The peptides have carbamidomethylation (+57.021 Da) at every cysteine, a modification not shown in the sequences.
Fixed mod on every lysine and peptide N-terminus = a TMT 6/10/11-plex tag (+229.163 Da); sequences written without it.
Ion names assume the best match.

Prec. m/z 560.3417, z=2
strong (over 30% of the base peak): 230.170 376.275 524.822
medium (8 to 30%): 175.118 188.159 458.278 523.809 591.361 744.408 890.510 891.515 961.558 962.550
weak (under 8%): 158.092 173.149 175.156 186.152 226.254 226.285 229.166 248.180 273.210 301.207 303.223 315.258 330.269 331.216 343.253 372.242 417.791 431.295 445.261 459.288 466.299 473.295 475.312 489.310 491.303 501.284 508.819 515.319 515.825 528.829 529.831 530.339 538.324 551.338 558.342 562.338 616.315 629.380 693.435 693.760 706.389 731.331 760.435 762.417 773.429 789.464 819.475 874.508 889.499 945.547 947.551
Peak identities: y(1) 376.275, y(2) 491.303, y(3) 562.338, y(6) 789.464, b(1) 331.216, b(3) 445.261, b(4) 558.342, b(5) 629.380, b(6) 744.408, y(2)-H2O 473.295, a(1) 303.223, p-H2O++ 551.338, tag ion 230.170
Proposed sequence: TGGLADK
Reliability: 95%
Calculated monoisotopic mass: 1118.6701 Da; Precursor mass error: -1.1 ppm; Bonds covered: 5 of 6; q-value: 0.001; Organism: Homo sapiens; Stretches of unproven order: none

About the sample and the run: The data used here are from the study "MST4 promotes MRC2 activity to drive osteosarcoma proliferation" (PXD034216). Sampled organism(s): Homo sapiens. The sample: strain: SaOS-2; material: osteosarcoma cells; tmt mix: MST4 overexpression and empty vector control, three replicates each. The proteins were cleaved with trypsin. How were the spectra acquired? On Orbitrap Fusion, using HCD.